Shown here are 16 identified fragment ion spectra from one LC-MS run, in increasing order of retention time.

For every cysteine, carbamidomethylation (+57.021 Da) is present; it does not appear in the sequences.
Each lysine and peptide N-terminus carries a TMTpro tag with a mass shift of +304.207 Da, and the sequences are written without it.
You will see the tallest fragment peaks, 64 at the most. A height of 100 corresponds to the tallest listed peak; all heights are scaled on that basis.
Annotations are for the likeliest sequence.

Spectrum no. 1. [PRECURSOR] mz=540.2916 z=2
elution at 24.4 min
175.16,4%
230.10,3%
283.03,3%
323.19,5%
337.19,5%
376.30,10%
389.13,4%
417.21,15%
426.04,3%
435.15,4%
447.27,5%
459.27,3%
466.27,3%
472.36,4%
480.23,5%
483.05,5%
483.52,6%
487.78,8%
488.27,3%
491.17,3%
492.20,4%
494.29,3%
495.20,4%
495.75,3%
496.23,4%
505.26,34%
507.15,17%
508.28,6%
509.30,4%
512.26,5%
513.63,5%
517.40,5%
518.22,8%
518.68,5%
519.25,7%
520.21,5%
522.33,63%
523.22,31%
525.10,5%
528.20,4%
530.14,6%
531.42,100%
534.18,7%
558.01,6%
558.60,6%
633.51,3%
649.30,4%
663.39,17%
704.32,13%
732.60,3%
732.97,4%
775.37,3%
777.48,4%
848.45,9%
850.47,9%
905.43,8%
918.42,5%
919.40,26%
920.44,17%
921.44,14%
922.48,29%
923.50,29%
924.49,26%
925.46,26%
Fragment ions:
precursor-H2O 2+: 531.42
b(4): 663.39
y(4): 417.21
y(7): 704.32
b(1): 376.30
b(6): 848.45
b(7): 905.43
b(2): 447.27
y(5)-H2O: 528.20
b(5): 777.48
y(1): 175.16
Best match: AASENAGR [firm]
Elemental formula: C37[13C]7H75N13[15N]2O16
Error: -0.5 ppm
Matched intensity: 27%
Bond coverage: 6 of 7
Organism: Streptomyces formicae

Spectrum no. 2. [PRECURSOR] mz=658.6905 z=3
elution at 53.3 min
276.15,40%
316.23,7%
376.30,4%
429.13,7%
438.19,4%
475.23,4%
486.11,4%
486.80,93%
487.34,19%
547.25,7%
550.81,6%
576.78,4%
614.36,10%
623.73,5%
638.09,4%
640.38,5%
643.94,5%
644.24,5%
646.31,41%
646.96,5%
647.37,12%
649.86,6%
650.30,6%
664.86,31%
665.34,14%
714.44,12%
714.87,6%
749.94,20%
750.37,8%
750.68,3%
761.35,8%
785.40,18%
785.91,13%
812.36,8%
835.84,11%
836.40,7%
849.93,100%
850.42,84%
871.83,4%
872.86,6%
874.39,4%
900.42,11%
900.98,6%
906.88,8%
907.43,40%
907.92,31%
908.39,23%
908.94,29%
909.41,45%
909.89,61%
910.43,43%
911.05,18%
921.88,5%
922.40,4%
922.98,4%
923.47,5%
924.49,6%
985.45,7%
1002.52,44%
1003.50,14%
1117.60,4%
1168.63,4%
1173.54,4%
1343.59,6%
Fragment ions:
b(13) 2+: 849.93
b(6) 2+: 486.80
y(9): 1002.52
y(6): 646.31
y(2): 276.15
b(9) 2+: 664.86
b(11) 2+: 749.94
b(12) 2+: 785.40
y(9) M+1: 1003.50
b(10) 2+: 714.44
b(14) 2+: 900.42
b(3)-NH3: 614.36
y(7): 761.35
y(5): 547.25
y(9)-NH3: 985.45
b(3) 2+: 316.23
y(12): 1343.59
y(11) 2+: 623.73
y(8): 874.39
b(1): 376.30
y(10): 1117.60
b(2): 475.23
Best match: AVRPEDQLDVAAETR [firm]
Elemental formula: C77[13C]7H141N23[15N]2O29
Error: -0.3 ppm
Matched intensity: 45%
Bond coverage: 14 of 14
Organism: Streptomyces formicae

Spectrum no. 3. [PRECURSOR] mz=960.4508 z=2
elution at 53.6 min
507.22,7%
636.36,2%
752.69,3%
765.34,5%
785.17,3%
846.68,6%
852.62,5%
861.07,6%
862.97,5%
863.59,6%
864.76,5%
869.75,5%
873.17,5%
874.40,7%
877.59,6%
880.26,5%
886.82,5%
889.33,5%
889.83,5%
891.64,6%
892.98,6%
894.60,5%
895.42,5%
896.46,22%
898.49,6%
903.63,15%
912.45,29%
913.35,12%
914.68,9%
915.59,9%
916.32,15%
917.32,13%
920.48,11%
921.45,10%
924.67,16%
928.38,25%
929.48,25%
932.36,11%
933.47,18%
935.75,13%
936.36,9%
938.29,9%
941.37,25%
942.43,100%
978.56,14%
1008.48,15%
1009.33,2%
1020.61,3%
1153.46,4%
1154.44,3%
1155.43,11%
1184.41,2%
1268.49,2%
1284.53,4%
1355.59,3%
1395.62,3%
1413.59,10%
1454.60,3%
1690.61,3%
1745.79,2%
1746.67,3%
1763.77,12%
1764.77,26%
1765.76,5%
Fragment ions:
y(8): 912.45
b(7): 1008.48
y(8) M+1: 913.35
y(11): 1155.43
y(13): 1413.59
b(2): 507.22
b(4): 765.34
y(12): 1284.53
b(14) M+1: 1746.67
y(13)-H2O: 1395.62
b(11): 1454.60
b(10): 1355.59
b(14): 1745.79
b(9): 1268.49
b(7) M+1: 1009.33
b(3): 636.36
Best match: SDEEGGEPYSVYAGR [good]
Elemental formula: C76[13C]7H123N19[15N]2O31
Error: +0.1 ppm
Matched intensity: 17%
Bond coverage: 8 of 14
Organism: Streptomyces formicae

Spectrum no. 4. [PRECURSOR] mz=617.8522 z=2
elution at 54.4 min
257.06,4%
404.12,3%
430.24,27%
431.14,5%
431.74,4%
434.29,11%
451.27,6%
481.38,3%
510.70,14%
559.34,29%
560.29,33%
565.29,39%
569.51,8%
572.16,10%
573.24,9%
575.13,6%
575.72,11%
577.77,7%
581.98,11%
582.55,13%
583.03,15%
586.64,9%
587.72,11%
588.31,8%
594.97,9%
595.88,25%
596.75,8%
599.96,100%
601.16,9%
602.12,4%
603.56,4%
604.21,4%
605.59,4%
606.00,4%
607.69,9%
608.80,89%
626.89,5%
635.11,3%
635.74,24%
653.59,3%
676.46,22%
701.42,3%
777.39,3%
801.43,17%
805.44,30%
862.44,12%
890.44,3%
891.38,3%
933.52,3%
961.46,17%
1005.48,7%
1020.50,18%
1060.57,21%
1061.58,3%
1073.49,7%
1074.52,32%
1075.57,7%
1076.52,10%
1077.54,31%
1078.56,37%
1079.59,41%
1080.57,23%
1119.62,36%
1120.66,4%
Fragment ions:
precursor-H2O 2+: 608.80
b(4): 805.44
y(5): 559.34
y(4): 430.24
b(3): 676.46
b(7): 1060.57
b(6): 961.46
y(7): 801.43
b(5): 862.44
b(1): 434.29
y(4) M+1: 431.14
y(2)-NH3: 257.06
a(6): 933.52
b(7) M+1: 1061.58
a(4): 777.39
Best match: ELEEGVVR [firm]
Elemental formula: C47[13C]7H92N12[15N]2O18
Error: +0.7 ppm
Matched intensity: 30%
Bond coverage: 6 of 7
Organism: Streptomyces formicae

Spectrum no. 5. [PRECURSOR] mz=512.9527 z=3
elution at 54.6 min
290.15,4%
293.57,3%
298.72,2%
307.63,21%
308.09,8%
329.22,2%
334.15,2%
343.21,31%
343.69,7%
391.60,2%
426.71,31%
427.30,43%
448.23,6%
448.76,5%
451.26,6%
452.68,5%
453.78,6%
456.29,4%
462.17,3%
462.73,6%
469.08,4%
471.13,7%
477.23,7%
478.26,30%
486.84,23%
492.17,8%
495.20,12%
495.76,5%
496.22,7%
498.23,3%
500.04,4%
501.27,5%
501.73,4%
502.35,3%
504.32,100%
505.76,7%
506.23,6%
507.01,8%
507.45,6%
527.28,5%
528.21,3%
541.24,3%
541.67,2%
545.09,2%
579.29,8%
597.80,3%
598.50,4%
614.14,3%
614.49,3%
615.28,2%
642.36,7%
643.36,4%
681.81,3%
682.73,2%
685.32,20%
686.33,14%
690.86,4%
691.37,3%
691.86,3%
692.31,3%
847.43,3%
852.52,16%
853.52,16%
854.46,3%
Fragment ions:
y(8) 2+: 426.71
y(3): 343.21
b(3) 2+: 307.63
b(4): 685.32
y(8): 852.52
b(2): 477.23
y(6): 642.36
y(5): 527.28
y(4): 456.29
Best match: GDHAPLDALPAR [firm]
Elemental formula: C61[13C]7H110N18[15N]2O20
Error: -1.2 ppm
Matched intensity: 24%
Bond coverage: 7 of 11
Organism: Streptomyces formicae

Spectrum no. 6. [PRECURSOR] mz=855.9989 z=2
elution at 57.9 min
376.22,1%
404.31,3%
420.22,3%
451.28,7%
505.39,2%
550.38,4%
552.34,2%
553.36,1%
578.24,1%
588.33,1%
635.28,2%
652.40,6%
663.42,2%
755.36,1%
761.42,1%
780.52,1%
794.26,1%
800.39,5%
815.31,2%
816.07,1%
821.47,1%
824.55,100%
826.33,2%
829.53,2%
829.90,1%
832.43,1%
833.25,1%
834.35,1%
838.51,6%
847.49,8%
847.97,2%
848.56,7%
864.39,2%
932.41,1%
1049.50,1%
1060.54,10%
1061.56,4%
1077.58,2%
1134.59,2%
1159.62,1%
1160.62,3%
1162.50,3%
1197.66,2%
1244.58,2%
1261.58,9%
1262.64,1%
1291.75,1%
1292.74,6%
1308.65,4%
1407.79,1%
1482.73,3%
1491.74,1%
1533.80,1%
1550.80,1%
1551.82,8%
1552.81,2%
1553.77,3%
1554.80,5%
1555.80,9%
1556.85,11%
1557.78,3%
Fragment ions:
b(8): 1060.54
y(1): 451.28
a(3): 550.38
b(8) M+1: 1061.56
b(1): 420.22
y(2): 552.34
Best match: DGTGPSLQVTK [good]
Elemental formula: C62[13C]14H129N15[15N]4O24
Error: +1.4 ppm
Matched intensity: 11%
Bond coverage: 4 of 10
Organism: Streptomyces formicae

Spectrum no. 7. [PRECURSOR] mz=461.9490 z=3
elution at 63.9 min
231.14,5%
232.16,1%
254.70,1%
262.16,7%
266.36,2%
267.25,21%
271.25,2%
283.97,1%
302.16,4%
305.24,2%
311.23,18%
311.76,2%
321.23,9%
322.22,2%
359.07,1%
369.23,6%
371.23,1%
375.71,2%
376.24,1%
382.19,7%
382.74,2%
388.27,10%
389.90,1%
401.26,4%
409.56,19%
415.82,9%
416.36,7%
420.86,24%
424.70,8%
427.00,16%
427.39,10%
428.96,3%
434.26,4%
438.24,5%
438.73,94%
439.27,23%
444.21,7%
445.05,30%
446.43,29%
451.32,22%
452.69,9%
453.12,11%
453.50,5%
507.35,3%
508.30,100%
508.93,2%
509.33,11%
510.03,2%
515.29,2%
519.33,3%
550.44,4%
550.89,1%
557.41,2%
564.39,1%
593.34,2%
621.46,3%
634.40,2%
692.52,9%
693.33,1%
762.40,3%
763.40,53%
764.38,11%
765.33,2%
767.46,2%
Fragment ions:
y(2): 508.30
b(5) 2+: 438.73
b(4): 763.40
y(1): 451.32
y(3) 2+: 311.23
b(4) M+1: 764.38
b(4) 2+: 382.19
y(1)-NH3: 434.26
y(3): 621.46
b(2): 519.33
y(4) 2+: 375.71
Best match: TLDEIGK [firm]
Elemental formula: C49[13C]14H108N10[15N]4O19
Error: -1.1 ppm
Matched intensity: 48%
Bond coverage: 5 of 6
Organism: Streptomyces formicae

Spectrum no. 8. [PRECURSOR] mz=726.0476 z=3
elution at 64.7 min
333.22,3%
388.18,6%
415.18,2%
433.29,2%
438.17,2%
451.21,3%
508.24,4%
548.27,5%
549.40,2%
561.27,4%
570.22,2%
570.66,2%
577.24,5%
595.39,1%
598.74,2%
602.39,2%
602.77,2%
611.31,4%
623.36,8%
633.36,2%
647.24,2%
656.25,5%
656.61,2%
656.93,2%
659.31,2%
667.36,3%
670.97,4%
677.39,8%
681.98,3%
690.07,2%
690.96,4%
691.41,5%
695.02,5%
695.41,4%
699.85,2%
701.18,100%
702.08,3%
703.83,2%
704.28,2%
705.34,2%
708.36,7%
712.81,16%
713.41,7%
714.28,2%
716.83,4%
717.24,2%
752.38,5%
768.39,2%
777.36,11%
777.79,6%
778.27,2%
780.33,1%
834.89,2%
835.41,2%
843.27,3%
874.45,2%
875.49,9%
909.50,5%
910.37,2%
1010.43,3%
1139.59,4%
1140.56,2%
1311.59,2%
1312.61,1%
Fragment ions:
b(13) 3+: 701.18
b(10) 2+: 712.81
b(11) 2+: 777.36
y(3): 623.36
b(5): 909.50
b(9) 2+: 656.25
y(4): 752.38
b(7): 1139.59
b(7)-H2O 2+: 561.27
y(2): 508.24
b(6): 1010.43
b(3): 667.36
b(10)-H2O 2+: 703.83
b(7) 2+: 570.22
b(9): 1311.59
b(7) M+1: 1140.56
b(5) M+1: 910.37
b(9) M+1: 1312.61
Best match: QAYLETEGDLEDKG [good]
Elemental formula: C82[13C]14H152N18[15N]4O34
Error: +0.8 ppm
Matched intensity: 55%
Bond coverage: 9 of 13
Organism: Streptomyces formicae

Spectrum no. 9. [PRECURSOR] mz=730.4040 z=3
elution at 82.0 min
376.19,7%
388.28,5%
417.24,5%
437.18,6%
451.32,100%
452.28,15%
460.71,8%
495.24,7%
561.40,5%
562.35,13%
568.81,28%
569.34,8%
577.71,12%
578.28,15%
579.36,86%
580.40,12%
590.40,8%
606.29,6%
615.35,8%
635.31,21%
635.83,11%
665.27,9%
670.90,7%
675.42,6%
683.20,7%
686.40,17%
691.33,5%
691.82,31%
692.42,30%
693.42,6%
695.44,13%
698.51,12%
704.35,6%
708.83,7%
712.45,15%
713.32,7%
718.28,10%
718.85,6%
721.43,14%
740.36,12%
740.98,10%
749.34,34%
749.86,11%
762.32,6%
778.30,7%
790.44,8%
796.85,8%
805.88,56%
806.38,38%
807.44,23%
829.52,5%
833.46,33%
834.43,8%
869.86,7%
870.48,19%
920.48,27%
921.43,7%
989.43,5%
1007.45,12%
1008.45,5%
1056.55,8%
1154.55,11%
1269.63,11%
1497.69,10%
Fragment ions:
y(1): 451.32
y(2): 579.36
b(12) 2+: 805.88
b(11) 2+: 749.34
b(5): 833.46
b(10) 2+: 691.82
y(3): 692.42
b(8)-H2O 2+: 568.81
b(6) or y(5): 920.48
y(4): 807.44
y(8) 2+ or b(9) 2+: 635.31
y(1) M+1: 452.28
y(2)-NH3: 562.35
y(2) M+1: 580.40
b(11)-H2O 2+: 740.36
b(7): 1007.45
b(8) 2+: 577.71
b(8): 1154.55
y(8) or b(9): 1269.63
b(11): 1497.69
b(12)-H2O 2+: 796.85
b(5) M+1: 834.43
y(4)-NH3: 790.44
b(13) 2+: 869.86
b(1): 376.19
b(7)-H2O 2+: 495.24
y(3)-NH3: 675.42
y(3) M+1: 693.42
b(3): 606.29
b(7)-H2O: 989.43
y(2)-H2O: 561.40
b(7) M+1: 1008.45
Best match: ATENLSSFDLDLQK [firm]
Elemental formula: C84[13C]14H159N19[15N]4O32
Error: +1.3 ppm
Matched intensity: 67%
Bond coverage: 9 of 13
Organism: Streptomyces formicae

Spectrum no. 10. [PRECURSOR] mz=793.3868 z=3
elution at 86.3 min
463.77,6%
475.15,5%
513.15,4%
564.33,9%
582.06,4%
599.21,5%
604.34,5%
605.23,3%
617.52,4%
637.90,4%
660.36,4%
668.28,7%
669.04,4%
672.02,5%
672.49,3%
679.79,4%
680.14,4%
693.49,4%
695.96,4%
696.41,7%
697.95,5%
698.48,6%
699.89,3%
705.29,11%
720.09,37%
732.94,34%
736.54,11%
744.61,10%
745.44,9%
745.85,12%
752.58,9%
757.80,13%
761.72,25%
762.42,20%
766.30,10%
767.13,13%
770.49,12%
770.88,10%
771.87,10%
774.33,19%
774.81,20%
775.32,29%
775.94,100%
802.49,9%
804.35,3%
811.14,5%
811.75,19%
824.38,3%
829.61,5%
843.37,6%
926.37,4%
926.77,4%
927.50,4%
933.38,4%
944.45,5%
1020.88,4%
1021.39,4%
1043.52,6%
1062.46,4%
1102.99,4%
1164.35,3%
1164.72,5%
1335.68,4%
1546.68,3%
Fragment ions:
y(5): 705.29
b(3): 696.41
b(4): 843.37
b(6): 1043.52
y(4): 604.34
b(5): 944.45
y(3): 475.15
y(8): 1062.46
b(5)-H2O: 926.37
y(11): 1335.68
y(7): 933.38
y(6): 804.35
Best match: DFEFTVTATEEVTEHYR [good]
Elemental formula: C100[13C]7H157N23[15N]2O36
Error: -0.5 ppm
Matched intensity: 10%
Bond coverage: 10 of 16
Organism: Streptomyces formicae

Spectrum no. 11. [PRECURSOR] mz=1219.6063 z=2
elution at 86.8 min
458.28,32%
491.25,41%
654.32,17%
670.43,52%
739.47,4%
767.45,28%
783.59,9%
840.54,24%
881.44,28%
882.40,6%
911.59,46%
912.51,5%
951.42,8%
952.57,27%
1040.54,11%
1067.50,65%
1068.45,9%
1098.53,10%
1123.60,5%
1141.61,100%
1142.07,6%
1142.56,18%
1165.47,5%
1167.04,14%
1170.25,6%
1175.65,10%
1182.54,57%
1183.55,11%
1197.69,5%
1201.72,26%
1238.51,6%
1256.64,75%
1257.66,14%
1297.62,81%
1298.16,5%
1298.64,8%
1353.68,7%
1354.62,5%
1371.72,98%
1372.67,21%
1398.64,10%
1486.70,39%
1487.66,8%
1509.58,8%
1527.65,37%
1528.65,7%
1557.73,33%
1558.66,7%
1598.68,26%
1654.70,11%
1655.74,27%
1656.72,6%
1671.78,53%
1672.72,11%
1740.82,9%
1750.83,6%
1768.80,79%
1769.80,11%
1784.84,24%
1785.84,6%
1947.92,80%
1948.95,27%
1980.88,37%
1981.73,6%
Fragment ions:
y(11): 1141.61
y(13): 1371.72
b(9): 1297.62
y(18): 1947.92
b(14): 1768.80
y(12): 1256.64
b(7): 1067.50
b(8): 1182.54
y(16): 1671.78
y(6): 670.43
y(9): 911.59
b(2): 491.25
y(14): 1486.70
b(16): 1980.88
b(11): 1527.65
y(15): 1557.73
y(4): 458.28
b(5): 881.44
b(4): 767.45
b(13): 1655.74
b(6): 952.57
y(18) M+1: 1948.95
b(12): 1598.68
y(8): 840.54
y(17): 1784.84
y(13) M+1: 1372.67
b(3): 654.32
y(12) M+1: 1257.66
b(14) M+1: 1769.80
y(16) M+1: 1672.72
y(16)-NH3: 1654.70
b(8) M+1: 1183.55
y(10): 1040.54
b(10): 1398.64
b(7) M+1: 1068.45
y(7): 783.59
a(14): 1740.82
b(11)-H2O: 1509.58
y(14) M+1: 1487.66
y(13)-H2O: 1353.68
b(11) M+1: 1528.65
y(15) M+1: 1558.66
b(5) M+1: 882.40
b(16) M+1: 1981.73
b(14)-H2O: 1750.83
y(12)-H2O: 1238.51
y(17) M+1: 1785.84
b(13) M+1: 1656.72
y(9) M+1: 912.51
y(11)-H2O: 1123.60
b(8)-NH3: 1165.47
a(4): 739.47
Best match: ADYLNADDDTEAGLPDLLGR [firm]
Elemental formula: C98[13C]7H165N25[15N]2O39
Error: +1.9 ppm
Matched intensity: 92%
Bond coverage: 14 of 19

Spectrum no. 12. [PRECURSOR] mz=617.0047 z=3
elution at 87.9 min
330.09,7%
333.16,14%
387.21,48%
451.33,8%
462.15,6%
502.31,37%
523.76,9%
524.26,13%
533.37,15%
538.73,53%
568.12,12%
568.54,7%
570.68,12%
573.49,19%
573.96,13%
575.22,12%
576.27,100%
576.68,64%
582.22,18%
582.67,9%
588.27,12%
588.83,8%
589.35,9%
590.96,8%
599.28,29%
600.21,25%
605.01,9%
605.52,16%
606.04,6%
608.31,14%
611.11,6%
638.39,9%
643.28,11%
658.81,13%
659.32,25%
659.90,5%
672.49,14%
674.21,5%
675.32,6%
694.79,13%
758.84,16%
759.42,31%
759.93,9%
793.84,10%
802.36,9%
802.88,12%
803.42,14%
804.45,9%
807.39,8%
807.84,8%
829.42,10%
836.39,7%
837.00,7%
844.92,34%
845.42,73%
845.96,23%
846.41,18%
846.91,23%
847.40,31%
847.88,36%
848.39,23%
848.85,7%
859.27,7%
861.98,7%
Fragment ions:
b(10) 2+: 758.84
b(2): 533.37
y(7): 803.42
y(3): 333.16
y(11) 2+: 658.81
b(7) 2+: 588.27
y(5): 575.22
b(11) 2+: 802.36
y(7) M+1: 804.45
b(6) 2+: 523.76
y(4): 462.15
precursor-H2O 3+: 611.11
y(6): 674.21
Best match: IDREVEEVLESAR [good]
Elemental formula: C72[13C]7H134N20[15N]2O28
Error: +0.5 ppm
Matched intensity: 12%
Bond coverage: 7 of 12
Organism: Streptomyces formicae

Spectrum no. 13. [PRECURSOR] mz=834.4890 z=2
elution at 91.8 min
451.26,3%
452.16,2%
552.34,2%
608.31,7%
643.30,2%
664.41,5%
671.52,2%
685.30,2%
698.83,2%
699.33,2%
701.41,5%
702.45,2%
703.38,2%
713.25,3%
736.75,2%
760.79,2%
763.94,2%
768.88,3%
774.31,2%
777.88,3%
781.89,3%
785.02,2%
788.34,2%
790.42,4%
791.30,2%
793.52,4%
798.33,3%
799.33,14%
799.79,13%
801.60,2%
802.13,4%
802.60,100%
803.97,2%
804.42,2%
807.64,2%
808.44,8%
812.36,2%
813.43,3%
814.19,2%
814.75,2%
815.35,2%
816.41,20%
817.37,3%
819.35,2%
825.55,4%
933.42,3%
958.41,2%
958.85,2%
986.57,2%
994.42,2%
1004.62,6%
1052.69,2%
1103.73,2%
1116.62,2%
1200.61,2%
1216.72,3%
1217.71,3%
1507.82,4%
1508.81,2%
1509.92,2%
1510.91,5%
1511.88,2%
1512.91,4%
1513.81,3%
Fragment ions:
y(6): 1004.62
b(3): 664.41
precursor-H2O 2+: 825.55
b(8): 1217.71
y(1): 451.26
y(8): 1216.72
y(2): 552.34
b(7): 1116.62
y(6)-H2O: 986.57
b(5)-H2O: 804.42
Best match: M[Oxidation]LVASFFTK [good]
Elemental formula: C66[13C]14H128N12[15N]4O19S
Error: +1.3 ppm
Matched intensity: 10%
Bond coverage: 4 of 8
Organism: Streptomyces formicae

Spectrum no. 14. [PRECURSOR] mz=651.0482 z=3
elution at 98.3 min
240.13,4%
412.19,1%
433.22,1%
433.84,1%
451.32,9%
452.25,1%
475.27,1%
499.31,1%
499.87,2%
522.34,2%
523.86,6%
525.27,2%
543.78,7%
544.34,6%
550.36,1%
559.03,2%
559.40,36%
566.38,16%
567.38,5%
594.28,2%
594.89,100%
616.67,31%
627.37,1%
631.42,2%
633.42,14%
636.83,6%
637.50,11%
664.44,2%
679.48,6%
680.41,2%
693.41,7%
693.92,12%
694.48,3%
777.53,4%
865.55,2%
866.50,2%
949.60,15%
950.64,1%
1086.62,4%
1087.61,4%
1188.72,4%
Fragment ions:
y(2): 566.38
y(1): 451.32
b(7) 2+: 543.78
b(9) 2+: 693.41
b(8) 2+: 636.83
y(3): 679.48
y(2) M+1: 567.38
b(7): 1086.62
y(3) M+1: 680.41
y(1) M+1: 452.25
Best match: VNLPTWAWLDK [good]
Elemental formula: C81[13C]14H145N17[15N]4O22
Error: +0.2 ppm
Matched intensity: 19%
Bond coverage: 4 of 10
Organism: Streptomyces formicae

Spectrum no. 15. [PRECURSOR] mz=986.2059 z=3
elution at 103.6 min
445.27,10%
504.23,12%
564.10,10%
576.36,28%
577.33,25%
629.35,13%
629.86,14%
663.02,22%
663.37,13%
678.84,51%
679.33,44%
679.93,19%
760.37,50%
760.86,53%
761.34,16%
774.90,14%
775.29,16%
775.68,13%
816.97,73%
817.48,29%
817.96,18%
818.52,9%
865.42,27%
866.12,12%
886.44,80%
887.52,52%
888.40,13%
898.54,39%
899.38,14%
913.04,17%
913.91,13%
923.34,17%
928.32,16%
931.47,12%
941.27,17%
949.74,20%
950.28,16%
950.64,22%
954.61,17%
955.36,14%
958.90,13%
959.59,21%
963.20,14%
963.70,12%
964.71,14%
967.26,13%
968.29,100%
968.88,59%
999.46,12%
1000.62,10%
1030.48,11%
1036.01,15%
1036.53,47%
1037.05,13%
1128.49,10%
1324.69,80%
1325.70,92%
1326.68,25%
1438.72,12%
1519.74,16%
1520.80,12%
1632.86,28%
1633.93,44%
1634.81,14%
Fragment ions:
y(12): 1324.69
y(8): 886.44
b(13) 2+: 816.97
b(12) 2+: 760.86
y(8) M+1: 887.52
b(11) 2+: 678.84
b(17) 2+: 1036.53
b(7): 898.54
b(13): 1632.86
b(3): 576.36
b(14) 2+: 865.42
y(12) 2+: 663.02
b(12): 1519.74
b(7) M+1: 899.38
y(9): 999.46
y(4): 504.23
b(12) M+1: 1520.80
y(18) 2+: 1030.48
y(10): 1128.49
y(9) M+1: 1000.62
b(2)-H2O: 445.27
Best match: GTLPPGAPDFVYLPVEIPEGVSELR [good]
Elemental formula: C131[13C]7H215N29[15N]2O40
Error: +1.4 ppm
Matched intensity: 42%
Bond coverage: 10 of 24
Organism: Streptomyces formicae

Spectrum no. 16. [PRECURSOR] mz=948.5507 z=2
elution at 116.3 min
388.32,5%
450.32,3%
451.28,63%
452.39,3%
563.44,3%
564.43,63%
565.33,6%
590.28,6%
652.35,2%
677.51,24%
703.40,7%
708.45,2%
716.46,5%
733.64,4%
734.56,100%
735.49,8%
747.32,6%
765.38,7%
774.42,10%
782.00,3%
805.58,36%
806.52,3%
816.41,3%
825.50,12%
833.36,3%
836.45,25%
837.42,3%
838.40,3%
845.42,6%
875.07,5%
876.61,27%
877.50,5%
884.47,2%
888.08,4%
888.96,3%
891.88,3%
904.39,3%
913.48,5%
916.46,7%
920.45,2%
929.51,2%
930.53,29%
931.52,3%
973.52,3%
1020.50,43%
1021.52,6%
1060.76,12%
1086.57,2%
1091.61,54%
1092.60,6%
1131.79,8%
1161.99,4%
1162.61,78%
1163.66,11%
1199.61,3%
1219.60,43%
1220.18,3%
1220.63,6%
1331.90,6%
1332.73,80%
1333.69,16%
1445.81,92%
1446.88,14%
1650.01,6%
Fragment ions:
y(4): 734.56
b(12): 1445.81
b(11): 1332.73
b(9): 1162.61
y(1): 451.28
y(2): 564.43
b(10) or y(9): 1219.60
b(7)-H2O: 930.53
y(3): 677.51
b(11) M+1: 1333.69
b(12) M+1: 1446.88
b(9) M+1: 1163.66
y(4) M+1: 735.49
y(2) M+1: 565.33
b(3): 590.28
y(4)-H2O: 716.46
b(7)-H2O M+1: 931.52
y(1) M+1: 452.39
Best match: GLDSVDGVDGLLK [good]
Elemental formula: C71[13C]14H144N16[15N]4O27
Error: +0.4 ppm
Matched intensity: 63%
Bond coverage: 5 of 12
Organism: Streptomyces formicae

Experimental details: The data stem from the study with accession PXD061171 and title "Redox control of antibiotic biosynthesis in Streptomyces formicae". In terms of species, the sample is from Streptomyces formicae. Sample details: material: whole-cell biomass; medium: SFM agar; time: 5 days growth. The peptides result from digestion with trypsin. Note that the data were acquired on Orbitrap Eclipse with CID fragmentation. Expect fragment mass errors of up to 0.5 m/z.